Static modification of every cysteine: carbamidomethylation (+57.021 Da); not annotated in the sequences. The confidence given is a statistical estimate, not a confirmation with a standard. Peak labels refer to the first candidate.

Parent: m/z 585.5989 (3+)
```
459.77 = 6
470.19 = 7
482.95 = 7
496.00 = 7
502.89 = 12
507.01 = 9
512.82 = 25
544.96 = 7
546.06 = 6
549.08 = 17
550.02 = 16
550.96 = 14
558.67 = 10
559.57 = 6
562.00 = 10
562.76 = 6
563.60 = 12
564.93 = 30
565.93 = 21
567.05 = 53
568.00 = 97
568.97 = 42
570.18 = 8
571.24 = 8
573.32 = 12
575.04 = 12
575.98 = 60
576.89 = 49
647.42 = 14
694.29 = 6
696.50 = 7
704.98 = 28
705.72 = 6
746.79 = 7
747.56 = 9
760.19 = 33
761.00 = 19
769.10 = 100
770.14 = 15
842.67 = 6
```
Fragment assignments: 769.10 -> y13^2, 842.67 -> y14^2, 647.42 -> y11^2 or b11^2, 704.98 -> y12^2 or b12^2
Assignment: AFQDCINHYGSDISK [firm]
Mods: only the fixed ones; Monoisotopic mass: 1753.7730 Da; Error: +1.1 ppm; Matched intensity: 18%; Cleavages seen: 2 of 14

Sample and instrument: Enzyme used for proteolysis: trypsin. The technique used to fragment the peptides was CID. Expect fragment mass errors of up to 0.5 m/z.